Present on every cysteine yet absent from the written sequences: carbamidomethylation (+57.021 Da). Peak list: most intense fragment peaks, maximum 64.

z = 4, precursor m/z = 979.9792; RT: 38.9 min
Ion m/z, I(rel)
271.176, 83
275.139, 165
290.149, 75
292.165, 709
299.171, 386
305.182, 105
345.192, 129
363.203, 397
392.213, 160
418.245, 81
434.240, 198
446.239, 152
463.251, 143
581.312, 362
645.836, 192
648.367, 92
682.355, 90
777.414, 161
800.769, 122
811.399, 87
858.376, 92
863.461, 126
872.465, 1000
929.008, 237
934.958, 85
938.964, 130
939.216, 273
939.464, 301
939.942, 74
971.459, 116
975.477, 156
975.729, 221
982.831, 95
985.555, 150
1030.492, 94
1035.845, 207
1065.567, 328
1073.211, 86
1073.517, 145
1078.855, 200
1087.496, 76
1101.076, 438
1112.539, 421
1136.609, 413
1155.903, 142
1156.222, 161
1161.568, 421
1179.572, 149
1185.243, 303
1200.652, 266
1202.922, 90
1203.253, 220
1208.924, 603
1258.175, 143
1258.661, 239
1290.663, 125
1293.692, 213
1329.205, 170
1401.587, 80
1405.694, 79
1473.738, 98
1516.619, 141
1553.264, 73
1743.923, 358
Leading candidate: YKAAFTECCQAADKAACLLPKLDELRDEGKASSAK via the M+1 peak
Assignment confidence: 90%
PTMs: only the fixed ones; Share of listed intensity explained: 82%; Bond coverage: 24 of 34; Protein: Albumin (ALB, P02768); Position in protein: 185-219; Taxon: Homo sapiens; Observed mass: 3915.888 Da (M+1 peak)
Identified fragments: {"305.182": "y3 +SAK", "392.213": "y4 +S", "463.251": "y5 +A", "648.367": "y7 +GK", "777.414": "y8 +E", "1290.663": "y12", "645.836": "y12(2+)", "1405.694": "y13 +D", "1743.923": "y16 +PKL", "872.465": "y16(2+)", "929.008": "y17(2+) +L", "985.555": "y18(2+) +L", "1065.567": "y19(2+) +C", "1101.076": "y20(2+) +A", "1136.609": "y21(2+) +A", "1200.652": "y22(2+) +K", "800.769": "y22(3+)", "1258.175": "y23(2+) +D", "1293.692": "y24(2+) +A", "1329.205": "y25(2+) +A", "1553.264": "y28(2+) +CCQ", "1035.845": "y28(3+)", "1078.855": "y29(3+) +E", "1112.539": "y30(3+) +T", "1161.568": "y31(3+) +F", "1185.243": "y32(3+) +A", "1208.924": "y33(3+) +A", "938.964": "y34(4+) +K", "292.165": "b2 +YK", "363.203": "b3 +A", "434.240": "b4 +A", "581.312": "b5 +F", "682.355": "b6 +T", "811.399": "b7 +E", "1401.587": "b12", "1516.619": "b13 +D", "858.376": "b15(2+) +KA", "863.461": "y16-18(2+)", "275.139": "b2-17", "345.192": "b3-18", "975.477": "precursor-17(4+)", "271.176": "internal-KAA", "290.149": "internal-AAF", "418.245": "internal-KAAF", "939.216": "y34(4+) M+1", "939.464": "y34(4+) M+2", "975.729": "precursor-17(4+) M+1"}

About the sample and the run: The sample is from Homo sapiens. Conditions of this sample: strain: primary adipose-derived stem cells; medium: StemPro E8 serum- and albumin-free medium; time: 24 h preconditioning; method: nanoUPLC C18 reversed phase, Q Exactive Plus, positive mode, label-free. The digestion used trypsin. Dissociation method: HCD.